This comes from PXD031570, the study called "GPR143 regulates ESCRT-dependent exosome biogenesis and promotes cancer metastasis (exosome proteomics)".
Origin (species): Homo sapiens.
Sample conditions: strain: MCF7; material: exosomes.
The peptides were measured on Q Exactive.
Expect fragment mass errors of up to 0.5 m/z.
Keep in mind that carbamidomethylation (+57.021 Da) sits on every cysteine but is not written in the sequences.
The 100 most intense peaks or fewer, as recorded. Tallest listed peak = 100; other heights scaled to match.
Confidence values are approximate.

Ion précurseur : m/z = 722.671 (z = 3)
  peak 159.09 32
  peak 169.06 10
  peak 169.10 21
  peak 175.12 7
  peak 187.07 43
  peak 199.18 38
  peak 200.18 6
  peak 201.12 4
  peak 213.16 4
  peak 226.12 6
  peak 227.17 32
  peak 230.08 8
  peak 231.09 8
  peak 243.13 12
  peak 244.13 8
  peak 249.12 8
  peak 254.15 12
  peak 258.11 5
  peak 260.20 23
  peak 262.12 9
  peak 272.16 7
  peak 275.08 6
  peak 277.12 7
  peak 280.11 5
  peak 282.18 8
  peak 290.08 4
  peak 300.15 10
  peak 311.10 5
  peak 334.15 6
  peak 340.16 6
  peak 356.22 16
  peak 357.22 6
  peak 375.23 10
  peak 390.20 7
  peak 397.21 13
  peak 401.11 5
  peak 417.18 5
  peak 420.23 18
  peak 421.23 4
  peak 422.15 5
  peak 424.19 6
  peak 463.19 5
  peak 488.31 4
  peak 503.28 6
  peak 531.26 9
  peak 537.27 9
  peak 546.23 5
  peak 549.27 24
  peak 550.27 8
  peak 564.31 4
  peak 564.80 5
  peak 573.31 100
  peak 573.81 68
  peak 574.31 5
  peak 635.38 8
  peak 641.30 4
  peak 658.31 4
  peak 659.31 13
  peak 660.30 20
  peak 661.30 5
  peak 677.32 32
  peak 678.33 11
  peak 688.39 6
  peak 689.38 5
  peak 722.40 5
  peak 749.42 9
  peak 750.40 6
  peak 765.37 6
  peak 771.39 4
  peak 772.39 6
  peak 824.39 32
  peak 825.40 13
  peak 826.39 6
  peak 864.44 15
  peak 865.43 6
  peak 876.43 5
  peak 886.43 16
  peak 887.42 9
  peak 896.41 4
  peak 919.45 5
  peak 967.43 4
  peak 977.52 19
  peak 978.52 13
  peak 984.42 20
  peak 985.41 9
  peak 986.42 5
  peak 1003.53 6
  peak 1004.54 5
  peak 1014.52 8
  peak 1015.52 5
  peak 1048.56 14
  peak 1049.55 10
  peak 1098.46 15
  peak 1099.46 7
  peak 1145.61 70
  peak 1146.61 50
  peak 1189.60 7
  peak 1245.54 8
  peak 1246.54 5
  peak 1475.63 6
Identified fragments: 375.23 [y5]; 260.20 [y7(2+) +GS]; 677.32 [y9 +GT]; 549.27 [y12(2+) +PRS(+79.97)]; 397.21 [b4]; 199.18 [b4(2+)]; 356.22 [b7(2+) +TGR]; 824.39 [b16(2+)]; 896.41 [b18(2+) +GS]; 187.07 [y2-17]; 243.13 [y3-18]; 300.15 [y4-18]; 659.31 [y9-18]; 660.30 [y9-17]; 564.80 [y13-98(2+)]; 537.27 [b6-18]; 169.10 [a2]; 282.18 [a3]; 661.30 [y9-17 isotope]; 678.33 [y9 isotope]
Candidate sequences:
1. (+42.01)-GPLSTGRATGEPRS(+79.97)GTGSGGGGK 70%
2. (+42.01)-GPLSTGRATGEPRSGT(+79.97)GSGGGGK 5%
3. none of these 25%
Localization is not certain.
Observed mass: 2164.991 Da